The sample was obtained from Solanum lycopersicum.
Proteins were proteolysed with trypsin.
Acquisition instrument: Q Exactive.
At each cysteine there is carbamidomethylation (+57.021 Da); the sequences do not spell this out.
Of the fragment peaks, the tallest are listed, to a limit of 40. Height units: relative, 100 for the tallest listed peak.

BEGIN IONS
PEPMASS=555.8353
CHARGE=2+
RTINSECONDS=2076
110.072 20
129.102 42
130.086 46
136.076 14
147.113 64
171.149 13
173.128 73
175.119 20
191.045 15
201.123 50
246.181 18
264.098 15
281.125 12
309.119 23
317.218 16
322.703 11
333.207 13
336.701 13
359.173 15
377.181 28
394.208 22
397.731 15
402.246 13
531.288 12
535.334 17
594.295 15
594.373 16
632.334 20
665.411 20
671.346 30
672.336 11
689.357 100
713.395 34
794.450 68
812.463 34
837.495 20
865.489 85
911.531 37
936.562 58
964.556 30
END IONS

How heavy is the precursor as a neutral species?
1109.656 Da, found by subtracting 1.00728 from the m/z and multiplying the difference by 2.

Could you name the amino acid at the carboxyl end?
Lysine, symbol K.

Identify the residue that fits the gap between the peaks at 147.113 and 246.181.
Gap: 99.068 | Match: valine (V) | Residue mass: 99.068

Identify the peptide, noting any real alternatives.
RPIQVAEAVK (prob. 99%)

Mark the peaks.
129.102 y1-H2O; 130.086 y1-NH3; 147.113 y1; 246.181 y2; 317.218 y3; 333.207 b6++; 397.731 b7++; 594.373 b5; 665.411 b6; 794.450 b7; 837.495 a8; 865.489 b8; 936.562 a9; 964.556 b9